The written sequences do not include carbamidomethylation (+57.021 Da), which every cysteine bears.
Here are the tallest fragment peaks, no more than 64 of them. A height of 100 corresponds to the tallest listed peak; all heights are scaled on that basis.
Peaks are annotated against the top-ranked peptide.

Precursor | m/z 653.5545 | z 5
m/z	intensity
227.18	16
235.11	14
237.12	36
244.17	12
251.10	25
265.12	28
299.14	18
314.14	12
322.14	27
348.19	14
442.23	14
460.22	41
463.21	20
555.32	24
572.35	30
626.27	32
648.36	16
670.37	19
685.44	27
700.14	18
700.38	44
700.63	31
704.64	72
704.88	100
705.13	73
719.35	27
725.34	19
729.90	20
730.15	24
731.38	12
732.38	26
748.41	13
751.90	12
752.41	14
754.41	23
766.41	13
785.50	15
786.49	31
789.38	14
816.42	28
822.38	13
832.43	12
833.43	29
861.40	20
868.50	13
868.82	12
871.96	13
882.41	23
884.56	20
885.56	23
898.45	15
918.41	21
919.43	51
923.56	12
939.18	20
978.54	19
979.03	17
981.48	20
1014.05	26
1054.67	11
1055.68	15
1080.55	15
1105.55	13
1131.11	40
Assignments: 572.35 = y5, 685.44 = y6, 786.49 = y7, 923.56 = y8, 648.36 = y11^2+, 978.54 = y17^2+, 1014.05 = y18^2+, 1131.11 = y20^2+, 754.41 = y20^3+, 868.50 = y23^3+, 939.18 = y25^3+, 348.19 = b3, 871.96 = b16^2+
Possible identities:
1. LAYTPDTKIPHAGTFEIIKEDHTLGNLLR [very likely]
Theoretical neutral mass: 3262.7350 Da
Precursor error: +0.3 ppm
Intensity explained: 19%
Bonds covered: 12 of 28
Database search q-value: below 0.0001
Protein match: RNA polymerase II core subunit (Esi_0552_0011, D7G4D0)
Protein's organism: Ectocarpus siliculosus
Neutral mass: 3262.736 Da
Order taken from the database: L1-Y3, P5-D6, T7-I9, P10-H11, G13-E16, K19-D21, G25-R29

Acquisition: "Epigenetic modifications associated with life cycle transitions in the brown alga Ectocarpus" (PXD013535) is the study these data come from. The material is from Ectocarpus siliculosus. Recorded for this sample: strain: Ec32; material: histones from isolated nuclei; extract: acid-extracted histones, SDS-PAGE gel band, protease digest. Digestion: trypsin. Fragmentation by HCD; spectra measured on Q Exactive HF-X.